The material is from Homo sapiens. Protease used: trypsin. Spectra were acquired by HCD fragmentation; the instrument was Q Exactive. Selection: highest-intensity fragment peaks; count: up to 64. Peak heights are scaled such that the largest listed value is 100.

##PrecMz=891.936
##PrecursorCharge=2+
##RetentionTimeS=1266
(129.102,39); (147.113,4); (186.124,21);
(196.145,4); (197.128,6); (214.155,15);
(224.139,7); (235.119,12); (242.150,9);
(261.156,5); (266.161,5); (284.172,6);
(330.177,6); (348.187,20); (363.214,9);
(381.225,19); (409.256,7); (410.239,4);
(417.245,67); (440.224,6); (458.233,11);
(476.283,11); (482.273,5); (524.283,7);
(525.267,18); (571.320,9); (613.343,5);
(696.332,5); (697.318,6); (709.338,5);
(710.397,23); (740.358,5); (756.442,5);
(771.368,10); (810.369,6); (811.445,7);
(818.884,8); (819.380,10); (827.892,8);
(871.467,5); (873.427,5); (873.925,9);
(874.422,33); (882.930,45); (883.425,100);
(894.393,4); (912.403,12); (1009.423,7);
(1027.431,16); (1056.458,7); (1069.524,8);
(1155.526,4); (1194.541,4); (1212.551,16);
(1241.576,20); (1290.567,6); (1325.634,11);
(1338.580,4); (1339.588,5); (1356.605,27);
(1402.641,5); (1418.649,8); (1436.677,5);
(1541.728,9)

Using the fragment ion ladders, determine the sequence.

A precursor at m/z 891.936 with charge 2+ means a neutral mass of 1781.857 Da.

In the y series, reading runs from the C-terminus and begins at water plus a proton (19.018):
y1 147.113: +128.095 = K
y2 284.172: +137.059 = H
y3 381.225: +97.053 = P
y4 482.273: +101.048 = T
y6 740.358: +258.085 = maybe E + E
y8 912.403: +172.045 = a mass that would fit D + G
y9 1027.431: +115.028 = maybe D
y10 1155.526: +128.095 = K
y11 1212.551: +57.025 = G
y12 1325.634: +113.083 = L/I
Going from the last y ion to the whole peptide (MH+): 457.23 = a gap that this step does not resolve

b series, read from the N-terminus, beginning at a proton (1.007):
b(n) 330.177: +329.170 = a gap that this step does not resolve
b(n) 458.233: +128.056 = Q
b(n) 571.320: +113.087 = L/I
b(n) 756.442: +185.122 = a mass that would fit G + K
b(n) 871.467: +115.025 = maybe D
b(n) 1402.641: +531.174 = a gap that this step does not resolve
Gap between the last b ion and the whole peptide (MH+, less water): 362.21 = a gap that this step does not resolve

These steps get as far as [329.170 Da]QLGK[115.025 Da][172.045 Da][258.085 Da]TPHK, leaving the gaps open. Read L as L or I.

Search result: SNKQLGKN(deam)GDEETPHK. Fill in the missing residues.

SNK accounts for the 329.170 gap (calc. 329.170).
N(deam) accounts for the 115.025 gap (calc. 115.027).
GD accounts for the 172.045 gap (calc. 172.048).
EE accounts for the 258.085 gap (calc. 258.085).
Calculated mass 1781.854 Da; observed 1781.857 Da.

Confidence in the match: very high, 99%
Peaks accounted for: 883.425 is p-NH3(2+); 882.930 is p-H2O(2+); 129.102 is y_1-H2O; 381.225 is y_3; 1027.431 is y_9; 1212.551 is y_11; 912.403 is y_8; 1325.634 is y_12; 458.233 is b_4; 819.380 is b_15(2+) M+1; 571.320 is b_5; 363.214 is y_3-H2O; 818.884 is b_15(2+); 1009.423 is y_9-H2O; 330.177 is b_3; 810.369 is b_15-NH3(2+); 440.224 is b_4-H2O; 284.172 is y_2; 756.442 is b_7; 740.358 is y_6; 1402.641 is b_13; 266.161 is y_2-H2O; 1436.677 is y_13-NH3; 482.273 is y_4; 871.467 is b_8; 1155.526 is y_10; 1194.541 is y_11-H2O; 894.393 is y_8-H2O; 147.113 is y_1